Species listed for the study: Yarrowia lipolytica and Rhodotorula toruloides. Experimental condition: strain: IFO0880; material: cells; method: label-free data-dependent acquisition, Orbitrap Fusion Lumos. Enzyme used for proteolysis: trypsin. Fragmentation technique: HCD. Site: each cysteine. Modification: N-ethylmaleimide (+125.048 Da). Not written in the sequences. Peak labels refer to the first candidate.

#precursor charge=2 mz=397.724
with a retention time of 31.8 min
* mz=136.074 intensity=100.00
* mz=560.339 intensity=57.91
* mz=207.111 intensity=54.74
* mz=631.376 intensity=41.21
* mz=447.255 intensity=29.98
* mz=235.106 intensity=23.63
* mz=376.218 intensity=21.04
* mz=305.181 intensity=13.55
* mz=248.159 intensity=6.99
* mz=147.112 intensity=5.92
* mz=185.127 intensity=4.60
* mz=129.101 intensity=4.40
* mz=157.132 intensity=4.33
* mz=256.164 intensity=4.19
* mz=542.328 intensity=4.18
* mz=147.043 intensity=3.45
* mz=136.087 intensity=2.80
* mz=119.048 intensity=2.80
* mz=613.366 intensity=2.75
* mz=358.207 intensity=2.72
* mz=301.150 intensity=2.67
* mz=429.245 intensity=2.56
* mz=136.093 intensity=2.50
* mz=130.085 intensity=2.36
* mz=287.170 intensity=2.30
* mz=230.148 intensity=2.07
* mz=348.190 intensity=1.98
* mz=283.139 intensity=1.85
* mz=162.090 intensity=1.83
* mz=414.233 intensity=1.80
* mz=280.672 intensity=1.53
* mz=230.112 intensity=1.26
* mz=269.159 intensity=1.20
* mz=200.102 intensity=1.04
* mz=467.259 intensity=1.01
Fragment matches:
immonium Y: 136.074
y6: 560.339
a2: 207.111
y7: 631.376
y5: 447.255
b2: 235.106
y4: 376.218
y3: 305.181
y2: 248.159
y1: 147.112
internal AL: 185.127
y1-H2O: 129.101
internal AL-CO: 157.132
internal ALA: 256.164
y6-H2O: 542.328
y7-H2O: 613.366
y4-H2O: 358.207
internal AAGT: 301.150
y5-H2O: 429.245
y1-NH3: 130.085
y3-H2O: 287.170
y2-H2O: 230.148
b3: 348.190
y6++: 280.672
internal AGT: 230.112
internal AAG: 200.102
Potential peptides:
1. YALAAGTK [secure, 99%]
Chemical formula: C36H59N9O11
Calculated mass: 793.4334 Da
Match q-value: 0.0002
Neutral mass: 793.433 Da
Residues whose order the peaks leave open: none